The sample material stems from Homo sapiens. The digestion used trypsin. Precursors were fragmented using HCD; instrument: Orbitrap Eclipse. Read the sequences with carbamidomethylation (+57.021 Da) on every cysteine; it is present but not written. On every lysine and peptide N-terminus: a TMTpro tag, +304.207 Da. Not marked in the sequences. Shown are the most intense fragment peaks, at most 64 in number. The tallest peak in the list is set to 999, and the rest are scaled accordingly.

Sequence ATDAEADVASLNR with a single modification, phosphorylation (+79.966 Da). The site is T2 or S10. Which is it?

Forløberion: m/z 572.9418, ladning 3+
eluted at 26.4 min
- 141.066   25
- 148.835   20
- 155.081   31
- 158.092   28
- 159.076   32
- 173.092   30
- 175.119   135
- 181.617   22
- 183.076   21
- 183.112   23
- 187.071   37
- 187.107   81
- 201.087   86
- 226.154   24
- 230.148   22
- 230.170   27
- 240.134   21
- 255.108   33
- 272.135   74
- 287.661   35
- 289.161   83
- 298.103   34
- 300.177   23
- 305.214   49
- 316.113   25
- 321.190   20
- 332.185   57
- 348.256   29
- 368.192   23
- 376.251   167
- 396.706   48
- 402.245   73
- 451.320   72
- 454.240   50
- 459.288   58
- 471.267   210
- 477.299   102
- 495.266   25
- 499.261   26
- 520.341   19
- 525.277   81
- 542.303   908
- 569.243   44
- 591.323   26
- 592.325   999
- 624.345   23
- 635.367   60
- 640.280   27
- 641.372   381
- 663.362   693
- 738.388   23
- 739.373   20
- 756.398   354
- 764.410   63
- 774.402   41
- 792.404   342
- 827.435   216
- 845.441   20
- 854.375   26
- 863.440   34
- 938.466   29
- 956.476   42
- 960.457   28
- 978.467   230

Ion(s) b(3) at 592.325, b(4) at 663.362 and b(5) at 792.404: match for S10, no match for T2. The site of modification is S10; the peptide is ATDAEADVAS(+79.97)LNR.

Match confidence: confident, 99%
Fragment ions: y(1)-NH3 (158.09); int. DA-CO (159.08); int. AE-CO (173.09); y(1) (175.12); int. AE-H2O (183.08); int. DA (187.07); int. AE (201.09); y(2)-NH3 (272.14); y(2) (289.16); int. DAE-H2O (298.10); intact tag (305.21); int. DAE (316.11); y(6)-H3PO4²⁺ (321.19); a(1) (348.26); b(1) (376.25); y(3) (402.25); b(2)-H2O (459.29); y(4)-H3PO4 (471.27); b(2) (477.30); y(5)-H3PO4 (542.30); y(4) (569.24); b(3) (592.33); a(4) (635.37); y(5) (640.28); y(6)-H3PO4 (641.37); b(4) (663.36); y(7)-H3PO4 (756.40); a(5) (764.41); b(5) (792.40); y(8)-H3PO4 (827.44); y(7) (854.38); b(6) (863.44); y(9)-H3PO4 (956.48); b(7)-H2O (960.46); b(7) (978.47)